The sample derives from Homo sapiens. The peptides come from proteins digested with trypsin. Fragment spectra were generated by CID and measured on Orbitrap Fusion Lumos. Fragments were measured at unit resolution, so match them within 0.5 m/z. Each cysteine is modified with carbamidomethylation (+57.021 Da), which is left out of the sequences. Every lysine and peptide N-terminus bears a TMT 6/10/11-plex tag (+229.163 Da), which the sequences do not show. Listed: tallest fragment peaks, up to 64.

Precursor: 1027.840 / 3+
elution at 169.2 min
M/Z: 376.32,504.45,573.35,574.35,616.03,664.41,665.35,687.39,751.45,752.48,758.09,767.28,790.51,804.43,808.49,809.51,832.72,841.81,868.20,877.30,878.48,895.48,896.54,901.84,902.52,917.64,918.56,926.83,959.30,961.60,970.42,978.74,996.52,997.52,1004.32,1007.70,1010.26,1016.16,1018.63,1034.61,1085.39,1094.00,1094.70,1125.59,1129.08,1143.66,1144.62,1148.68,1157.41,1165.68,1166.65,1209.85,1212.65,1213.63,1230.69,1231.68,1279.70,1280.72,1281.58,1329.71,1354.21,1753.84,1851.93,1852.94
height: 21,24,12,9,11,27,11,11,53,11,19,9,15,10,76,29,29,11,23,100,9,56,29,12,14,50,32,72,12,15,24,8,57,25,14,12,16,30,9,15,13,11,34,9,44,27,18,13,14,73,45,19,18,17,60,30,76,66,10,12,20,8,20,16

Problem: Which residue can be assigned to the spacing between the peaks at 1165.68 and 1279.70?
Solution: Difference 114.02, in line with asparagine (N) (residue mass 114.04).

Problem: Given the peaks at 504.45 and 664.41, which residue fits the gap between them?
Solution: Spacing 159.96 -> cysteine (C) with carbamidomethylation, residue mass 160.03.

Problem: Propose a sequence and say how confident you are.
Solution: QNSGSTLTFNPSSMAVSFTSGSCQK
Confidence: high, 99%

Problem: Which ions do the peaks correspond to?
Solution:
* 376.32 = y1
* 504.45 = y2
* 616.03 = y9++
* 664.41 = y3
* 665.35 = y3 13C
* 751.45 = y4
* 752.48 = y4 13C
* 790.51 = y5-H2O
* 804.43 = b6
* 808.49 = y5
* 809.51 = y5 13C
* 832.72 = b14-H2O++
* 841.81 = b14++
* 868.20 = b15-H2O++
* 877.30 = b15++
* 895.48 = y6
* 896.54 = y6 13C
* 901.84 = y15++
* 917.64 = b7 or b16-H2O++
* 926.83 = b16++
* 959.30 = y16++
* 970.42 = b17++
* 996.52 = y7
* 997.52 = y7 13C
* 1018.63 = b8
* 1034.61 = b18-H2O++
* 1094.00 = b19++
* 1125.59 = y8-H2O
* 1143.66 = y8
* 1144.62 = y8 13C
* 1148.68 = b9-NH3
* 1157.41 = b21-H2O++
* 1165.68 = b9
* 1166.65 = b9 13C
* 1209.85 = b22++
* 1212.65 = y9-H2O
* 1230.69 = y9
* 1231.68 = y9 13C
* 1279.70 = b10
* 1280.72 = b10 13C
* 1329.71 = y10
* 1851.93 = b16
* 1852.94 = b16 13C

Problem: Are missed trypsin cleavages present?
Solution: None present.

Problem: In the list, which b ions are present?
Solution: b6, b8, b9, b10, b14, b15, b16, b17, b19 and b22.

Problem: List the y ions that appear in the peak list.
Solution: y1, y2, y3, y4, y5, y6, y7, y8, y9, y10, y15 and y16.